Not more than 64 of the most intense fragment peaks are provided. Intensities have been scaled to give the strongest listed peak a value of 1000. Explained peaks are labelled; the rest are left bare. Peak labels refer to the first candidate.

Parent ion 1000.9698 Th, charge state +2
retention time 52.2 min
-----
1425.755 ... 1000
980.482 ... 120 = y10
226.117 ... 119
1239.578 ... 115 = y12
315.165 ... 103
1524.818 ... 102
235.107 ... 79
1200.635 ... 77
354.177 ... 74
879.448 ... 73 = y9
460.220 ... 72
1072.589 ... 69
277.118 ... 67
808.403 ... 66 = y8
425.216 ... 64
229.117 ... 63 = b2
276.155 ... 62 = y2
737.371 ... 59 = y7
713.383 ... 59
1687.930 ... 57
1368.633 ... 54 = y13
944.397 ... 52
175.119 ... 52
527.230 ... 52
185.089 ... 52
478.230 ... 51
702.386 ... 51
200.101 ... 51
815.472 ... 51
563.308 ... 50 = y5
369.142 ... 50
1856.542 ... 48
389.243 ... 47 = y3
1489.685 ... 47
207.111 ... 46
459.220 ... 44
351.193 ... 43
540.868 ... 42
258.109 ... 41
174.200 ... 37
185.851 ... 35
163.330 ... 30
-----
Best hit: LDFEQEMQTAASSSSLEK
Chance of being right: 0.90
Chemical formula: C83H133N21O34S
Calculated mass: 1999.9045 Da
Precursor mass error: +10.3 ppm
Share of listed intensity explained: 20%
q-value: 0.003
Measured neutral mass: 1999.925 Da
Stretches of unproven order: L1-D2, F3-Q5, M7-Q8, E17-K18

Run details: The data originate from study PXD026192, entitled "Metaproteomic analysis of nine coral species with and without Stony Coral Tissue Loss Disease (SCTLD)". Experimental condition: organism: Dichocoenia stokesii; material: coral nubbin (tissue with skeleton). Protein cleavage by trypsin. Recorded on Orbitrap Fusion Lumos.